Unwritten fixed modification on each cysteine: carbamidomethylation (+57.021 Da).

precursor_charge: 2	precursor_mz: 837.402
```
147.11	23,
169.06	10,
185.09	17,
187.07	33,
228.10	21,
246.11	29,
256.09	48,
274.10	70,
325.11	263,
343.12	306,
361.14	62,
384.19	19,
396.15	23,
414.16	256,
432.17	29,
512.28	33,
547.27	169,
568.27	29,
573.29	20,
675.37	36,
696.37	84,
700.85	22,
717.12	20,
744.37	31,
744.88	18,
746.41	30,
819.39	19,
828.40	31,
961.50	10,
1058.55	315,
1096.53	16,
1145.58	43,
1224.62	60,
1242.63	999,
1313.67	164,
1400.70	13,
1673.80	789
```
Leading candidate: [Formyl]-SASSAPSPSQAKPSSEK
Probability correct: 70%
Other possibilities: S[Formyl]ASSAPSPSQAKPSSEK, 20%
These differ only in where the modification sits.
Neutral mass: 1672.789 Da
Interpreted peaks under the best match: 147.11 y1 +K | 547.27 y5 | 675.37 y6 +K | 746.41 y7 +A | 961.50 y9 +SQ | 1058.55 y10 +P | 1145.58 y11 +S | 573.29 y11++ | 1242.63 y12 +P | 1313.67 y13 +A | 1400.70 y14 +S | 700.85 y14++ | 744.37 y15++ +S | 187.07 b2 +[Formyl]-SA | 274.10 b3 +S | 361.14 b4 +S | 432.17 b5 +A | 1224.62 y12-H2O | 169.06 b2-H2O | 256.09 b3-H2O | 343.12 b4-H2O | 414.16 b5-H2O | 246.11 a3 | 828.40 parent-H2O++ | 1673.80 parent | 185.09 internal-PS | 384.19 internal-PSQA | 512.28 internal-PSQAK | 568.27 internal-PSPSQA

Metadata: This one is from Arabidopsis thaliana. Recorded for this sample: strain: Col-0; material: root; treatment: biotin 150 µM, 1 h; extract: streptavidin pull-down of biotinylated proteins. Peptides were generated by digestion with trypsin. Acquisition was done on Q Exactive HF. Where isotope peaks gave a fragment's charge, it was converted to its singly charged m/z.